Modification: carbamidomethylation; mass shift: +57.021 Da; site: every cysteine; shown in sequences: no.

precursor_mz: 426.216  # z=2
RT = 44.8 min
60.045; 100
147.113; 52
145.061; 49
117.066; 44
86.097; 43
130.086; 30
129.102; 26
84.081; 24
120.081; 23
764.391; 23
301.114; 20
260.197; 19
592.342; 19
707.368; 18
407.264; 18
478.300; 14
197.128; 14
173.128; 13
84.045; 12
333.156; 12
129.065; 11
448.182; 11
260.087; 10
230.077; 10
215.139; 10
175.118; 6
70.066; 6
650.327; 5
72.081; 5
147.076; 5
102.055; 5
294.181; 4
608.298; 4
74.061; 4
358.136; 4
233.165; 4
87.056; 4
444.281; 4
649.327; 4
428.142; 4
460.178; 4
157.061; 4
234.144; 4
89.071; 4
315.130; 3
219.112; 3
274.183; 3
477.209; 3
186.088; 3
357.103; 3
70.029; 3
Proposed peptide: SGDNAFIK
Assignment confidence: 99%
Modifications: none
Chemical formula: C37H58N10O13
Calculated mass: 850.4185 Da
Matched intensity: 80%
Bond coverage: 7 of 7
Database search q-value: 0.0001
Observed mass: 850.417 Da
Fragment ions:
| m/z | ion |
|---|---|
| 60.045 | a1 |
| 84.081 | Imm-K-17 |
| 86.097 | Imm-L/I |
| 87.056 | Imm-N |
| 117.066 | a2 |
| 120.081 | Imm-F |
| 129.102 | y1-18 |
| 130.086 | y1-17 |
| 145.061 | b2 |
| 147.113 | y1 |
| 186.088 | NA internal |
| 219.112 | AF internal |
| 230.077 | DN internal |
| 260.087 | b3 |
| 260.197 | y2 |
| 301.114 | DNA internal |
| 333.156 | NAF internal |
| 357.103 | b4-17 |
| 358.136 | GDNA internal |
| 407.264 | y3 |
| 428.142 | b5-17 |
| 448.182 | DNAF internal |
| 478.300 | y4 |
| 592.342 | y5 |
| 707.368 | y6 |
| 764.391 | y7 |

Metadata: Cleaved with trypsin. Mass spectrometer: Q Exactive Plus.